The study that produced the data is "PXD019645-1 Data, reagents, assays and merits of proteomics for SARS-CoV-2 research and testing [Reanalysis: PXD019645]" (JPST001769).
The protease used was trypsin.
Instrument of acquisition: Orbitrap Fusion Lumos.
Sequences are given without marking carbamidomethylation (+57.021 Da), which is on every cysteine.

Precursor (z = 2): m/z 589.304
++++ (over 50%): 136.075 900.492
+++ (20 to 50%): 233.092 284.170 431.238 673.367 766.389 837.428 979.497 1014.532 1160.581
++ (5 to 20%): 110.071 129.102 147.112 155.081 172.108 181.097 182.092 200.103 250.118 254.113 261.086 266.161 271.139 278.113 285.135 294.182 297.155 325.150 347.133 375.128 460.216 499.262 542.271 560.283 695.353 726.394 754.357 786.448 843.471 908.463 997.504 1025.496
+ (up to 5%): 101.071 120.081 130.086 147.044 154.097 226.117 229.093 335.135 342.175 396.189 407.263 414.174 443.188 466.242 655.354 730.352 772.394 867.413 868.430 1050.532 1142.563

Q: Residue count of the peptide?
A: 10 residues.

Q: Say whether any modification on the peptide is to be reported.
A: Nope.

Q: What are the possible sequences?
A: YNGGLLEFHK (0.99)

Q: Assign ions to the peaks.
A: 147.11 y1+, 284.17 y2+, 431.24 y3+, 560.28 y4+, 673.37 y5+, 786.45 y6+, 843.47 y7+, 900.49 y8+, 1014.53 y9+, 278.11 b2+, 335.14 b3+, 129.10 y1-H2O+, 130.09 y1-NH3+, 266.16 y2-H2O+, 542.27 y4-H2O+, 655.35 y5-H2O+, 997.50 y9-NH3+, 499.26 y9-NH3++, 261.09 b2-NH3+, 375.13 b4-NH3+, 250.12 a2+, 229.09 internal-NGG, 285.14 internal-FH, 342.18 internal-NGGL, 414.17 internal-EFH, 110.07 immonium H, 120.08 immonium F, 136.08 immonium Y

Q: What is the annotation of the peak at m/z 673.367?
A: The ion y5+ gives the peak at m/z 673.367; it corresponds to the last 5 residues (LEFHK), charge 1+.

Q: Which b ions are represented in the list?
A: b2 and b3.

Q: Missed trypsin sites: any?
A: Zero missed sites.